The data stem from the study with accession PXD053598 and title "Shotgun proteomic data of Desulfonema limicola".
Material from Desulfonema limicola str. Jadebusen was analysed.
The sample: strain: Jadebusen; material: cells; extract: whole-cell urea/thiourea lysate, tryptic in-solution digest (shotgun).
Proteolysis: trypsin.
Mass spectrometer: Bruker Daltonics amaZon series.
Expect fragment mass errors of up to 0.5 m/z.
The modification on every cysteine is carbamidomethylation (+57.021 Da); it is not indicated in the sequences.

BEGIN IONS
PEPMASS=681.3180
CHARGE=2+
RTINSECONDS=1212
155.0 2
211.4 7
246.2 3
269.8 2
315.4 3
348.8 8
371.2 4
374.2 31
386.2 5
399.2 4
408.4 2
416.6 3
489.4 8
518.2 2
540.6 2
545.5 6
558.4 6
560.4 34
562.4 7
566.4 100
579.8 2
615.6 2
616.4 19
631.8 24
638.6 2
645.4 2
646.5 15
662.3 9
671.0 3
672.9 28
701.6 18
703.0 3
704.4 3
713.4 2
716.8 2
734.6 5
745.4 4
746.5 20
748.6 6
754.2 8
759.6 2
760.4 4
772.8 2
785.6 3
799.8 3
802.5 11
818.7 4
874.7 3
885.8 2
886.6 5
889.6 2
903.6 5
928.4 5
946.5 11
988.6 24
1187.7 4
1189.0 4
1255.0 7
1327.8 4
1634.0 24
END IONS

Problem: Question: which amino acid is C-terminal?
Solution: Arginine, written R.

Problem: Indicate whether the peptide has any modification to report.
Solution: No, none.

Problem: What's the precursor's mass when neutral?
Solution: Computed: 1360.621 Da. Method: (m/z − 1.00728) × 2.

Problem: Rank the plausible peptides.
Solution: VMKGEAGEADQAR [0.99]

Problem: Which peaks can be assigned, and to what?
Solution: y2 = 246.2; y3 = 374.2; y4 = 489.4; y5 = 560.4; y7 = 746.5; y9 = 946.5; y11++ = 566.4; y12++ = 631.8; b5 = 545.5; b6 = 616.4; b8 = 802.5; b10 = 988.6; b12 = 1187.7; b4-NH3 = 399.2; b8-NH3 = 785.6

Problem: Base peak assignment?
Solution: The peak at m/z 566.4 is the ion y11++, which here means the last 11 residues (KGEAGEADQAR), charge 2+.